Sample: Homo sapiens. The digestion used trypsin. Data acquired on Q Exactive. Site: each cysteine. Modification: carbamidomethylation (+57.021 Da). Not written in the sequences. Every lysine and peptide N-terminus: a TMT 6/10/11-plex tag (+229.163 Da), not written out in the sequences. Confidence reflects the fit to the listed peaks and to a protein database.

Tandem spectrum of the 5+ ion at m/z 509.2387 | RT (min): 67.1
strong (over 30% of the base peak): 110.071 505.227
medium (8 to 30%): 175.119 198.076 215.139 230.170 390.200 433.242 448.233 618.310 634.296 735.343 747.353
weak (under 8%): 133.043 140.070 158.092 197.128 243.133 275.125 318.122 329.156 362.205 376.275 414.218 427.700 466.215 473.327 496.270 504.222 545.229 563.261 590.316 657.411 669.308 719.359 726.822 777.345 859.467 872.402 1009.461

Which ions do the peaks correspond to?
- y1 +R, 175.119
- y3 +LC, 448.233
- y4 +D, 563.261
- y5 +A, 634.296
- y6 +T, 735.343
- y7 +H, 872.402
- y8 +H, 1009.461
- y11(2+) +GRD, 669.308
- y12(2+) +N(deam), 726.822
- y13(2+) +T, 777.345
- b1 +C, 390.200
- b2 +D, 505.227
- b3 +L, 618.310
- b4 +E, 747.353
- y1-NH3, 158.092
- y2-NH3, 318.122
- y7-H2O(2+), 427.700
- a1, 362.205
- a3, 590.316
- a4, 719.359
- int LE-CO, 215.139
- int LE, 243.133
- int HH, 275.125
- int N(deam)GR, 329.156
- int GRDH, 466.215
- Imm-H, 110.071
- Imm-C(cam), 133.043
- whole tag, 230.170

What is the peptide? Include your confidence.
CDLELETN(deam)GRDHHTADLCR (very strong)

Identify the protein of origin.
Protein-glutamine gamma-glutamyltransferase 2 (TGM2, P21980), residues 10 to 28.

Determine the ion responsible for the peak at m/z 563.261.
m/z 563.261 = y4; the last 4 residues (DLCR), charge 1+.

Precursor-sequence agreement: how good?
From the calculated m/z, 509.2381, an error of +1.3 ppm follows.

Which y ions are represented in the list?
y1, y3, y4, y5, y6, y7, y8, y11, y12 and y13.